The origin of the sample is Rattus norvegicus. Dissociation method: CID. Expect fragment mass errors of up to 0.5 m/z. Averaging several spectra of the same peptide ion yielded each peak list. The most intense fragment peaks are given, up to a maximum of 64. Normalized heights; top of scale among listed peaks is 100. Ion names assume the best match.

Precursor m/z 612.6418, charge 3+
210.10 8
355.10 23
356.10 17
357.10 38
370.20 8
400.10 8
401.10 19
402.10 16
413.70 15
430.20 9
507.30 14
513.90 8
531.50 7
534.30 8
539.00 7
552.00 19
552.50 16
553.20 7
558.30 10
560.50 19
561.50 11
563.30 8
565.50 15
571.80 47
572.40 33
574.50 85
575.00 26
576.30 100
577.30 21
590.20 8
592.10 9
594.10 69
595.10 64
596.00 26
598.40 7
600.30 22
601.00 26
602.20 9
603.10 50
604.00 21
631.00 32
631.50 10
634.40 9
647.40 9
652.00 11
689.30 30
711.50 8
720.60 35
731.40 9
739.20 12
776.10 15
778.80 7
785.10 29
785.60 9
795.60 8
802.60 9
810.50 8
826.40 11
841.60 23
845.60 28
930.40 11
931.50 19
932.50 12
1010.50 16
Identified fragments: y5 = 576.30; y6 = 689.30; y7 = 826.40; y7++ = 413.70; y9++ = 513.90; y11++ = 652.00; y12++ = 720.60; y13++ = 785.10; y14++ = 841.60; y15+++ = 594.10; b5 = 534.30; b6 = 647.40; b7 = 810.50; b9 = 1010.50; b10++ = 574.50; b11++ = 631.00; b15++ = 845.60; y12-H2O++ = 711.50; b10-H2O++ = 565.50; b14-H2O++ = 778.80; y5 13C = 577.30
Peptide call: GPLEHLYSLHIPNCDK (confidence 99%)
Monoisotopic mass: 1834.9036 Da | Matched intensity: 44% | Bond coverage: 11 of 15 | Protein: Insulin-like growth factor-binding protein 2 (Igfbp2, P12843) | Position in protein: 227-242 | Species: Rattus norvegicus